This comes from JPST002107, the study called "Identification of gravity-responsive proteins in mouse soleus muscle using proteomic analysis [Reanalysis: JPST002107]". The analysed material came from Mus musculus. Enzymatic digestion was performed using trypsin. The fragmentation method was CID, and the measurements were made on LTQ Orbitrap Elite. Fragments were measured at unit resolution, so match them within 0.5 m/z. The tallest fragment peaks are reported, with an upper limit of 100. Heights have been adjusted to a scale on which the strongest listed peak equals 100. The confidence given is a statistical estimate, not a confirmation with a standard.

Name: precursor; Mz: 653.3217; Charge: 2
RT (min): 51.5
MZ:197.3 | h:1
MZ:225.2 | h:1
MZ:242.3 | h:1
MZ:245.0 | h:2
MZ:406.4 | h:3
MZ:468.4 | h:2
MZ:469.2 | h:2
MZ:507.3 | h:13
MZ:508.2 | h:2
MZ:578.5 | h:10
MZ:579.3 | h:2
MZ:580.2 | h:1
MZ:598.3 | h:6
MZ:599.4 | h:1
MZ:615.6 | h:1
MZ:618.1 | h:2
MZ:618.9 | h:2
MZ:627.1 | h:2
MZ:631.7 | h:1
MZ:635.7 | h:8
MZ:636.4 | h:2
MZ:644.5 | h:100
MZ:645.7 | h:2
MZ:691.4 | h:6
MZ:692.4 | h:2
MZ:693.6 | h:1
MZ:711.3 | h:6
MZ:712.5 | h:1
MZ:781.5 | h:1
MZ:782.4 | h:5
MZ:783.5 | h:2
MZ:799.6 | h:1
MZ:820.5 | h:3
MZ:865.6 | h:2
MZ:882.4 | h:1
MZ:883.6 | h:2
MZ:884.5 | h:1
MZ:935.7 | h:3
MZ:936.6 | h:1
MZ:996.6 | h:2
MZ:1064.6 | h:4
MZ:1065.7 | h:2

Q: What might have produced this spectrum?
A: QLEDELATMQK, 0.99

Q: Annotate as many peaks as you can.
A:
m/z 406.4: y3
m/z 469.2: b4-NH3
m/z 507.3: y4
m/z 508.2: y4 M+1
m/z 578.5: y5
m/z 579.3: y5 M+1
m/z 598.3: b5-NH3
m/z 599.4: b5-NH3 M+1
m/z 644.5: precursor-H2O++
m/z 691.4: y6
m/z 692.4: y6 M+1
m/z 711.3: b6-NH3
m/z 712.5: b6-NH3 M+1
m/z 782.4: b7-NH3
m/z 783.5: b7-NH3 M+1
m/z 820.5: y7
m/z 883.6: b8-NH3
m/z 884.5: b8-NH3 M+1
m/z 935.7: y8
m/z 936.6: y8 M+1
m/z 1064.6: y9
m/z 1065.7: y9 M+1

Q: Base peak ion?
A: Peak m/z 644.5 -> precursor-H2O++: the whole peptide after loss of water.

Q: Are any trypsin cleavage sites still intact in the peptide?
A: None present.

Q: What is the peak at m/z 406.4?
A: The peak at m/z 406.4 is y3: the last 3 residues (MQK), charge 1+.